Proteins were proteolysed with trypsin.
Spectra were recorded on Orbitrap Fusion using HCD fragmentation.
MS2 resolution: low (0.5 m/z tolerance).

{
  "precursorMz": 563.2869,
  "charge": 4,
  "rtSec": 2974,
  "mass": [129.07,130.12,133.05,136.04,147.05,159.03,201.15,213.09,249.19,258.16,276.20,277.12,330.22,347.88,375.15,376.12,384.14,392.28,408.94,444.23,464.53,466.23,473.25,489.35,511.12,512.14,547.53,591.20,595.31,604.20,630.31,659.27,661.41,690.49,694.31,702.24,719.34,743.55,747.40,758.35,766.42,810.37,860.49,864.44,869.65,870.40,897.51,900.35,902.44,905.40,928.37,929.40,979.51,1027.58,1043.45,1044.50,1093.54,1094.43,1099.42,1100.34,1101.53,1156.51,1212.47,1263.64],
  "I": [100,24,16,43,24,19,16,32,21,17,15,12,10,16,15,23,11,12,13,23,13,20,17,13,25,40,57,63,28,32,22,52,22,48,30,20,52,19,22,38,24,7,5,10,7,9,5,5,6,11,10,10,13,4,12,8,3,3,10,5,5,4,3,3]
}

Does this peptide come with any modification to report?
Yes: oxidation on M15.

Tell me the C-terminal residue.
Lysine (K).

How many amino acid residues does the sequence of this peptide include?
Length: 19 residues.

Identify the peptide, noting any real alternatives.
RDATFKPDYLDGLVM(ox)HVEK, 0.99

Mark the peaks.
- 129.07: a1+ or y1-H2O+
- 136.04: immonium Y
- 147.05: y1+
- 258.16: y2-H2O+
- 276.20: y2+
- 330.22: y5++
- 375.15: y3+
- 408.94: b7++
- 444.23: b4+
- 466.23: b8++
- 512.14: y4+
- 547.53: b9++
- 591.20: b5+
- 595.31: b10-H2O++
- 604.20: b10++
- 659.27: y5+
- 690.49: b12++
- 702.24: b18+++ or b6-NH3+
- 719.34: b6+
- 758.35: y6+
- 766.42: y13++
- 870.40: b15++
- 928.37: y8+
- 929.40: b16-H2O++
- 1043.45: y9+
- 1044.50: y9+ M+1
- 1156.51: y10+

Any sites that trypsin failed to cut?
Cleavage was missed after R1, for a total of 1.

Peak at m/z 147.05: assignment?
m/z 147.05 is assigned as y1+, that is, the last residue (K), charge 1+.

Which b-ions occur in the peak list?
b4, b5, b6, b7, b8, b9, b10, b12 and b15.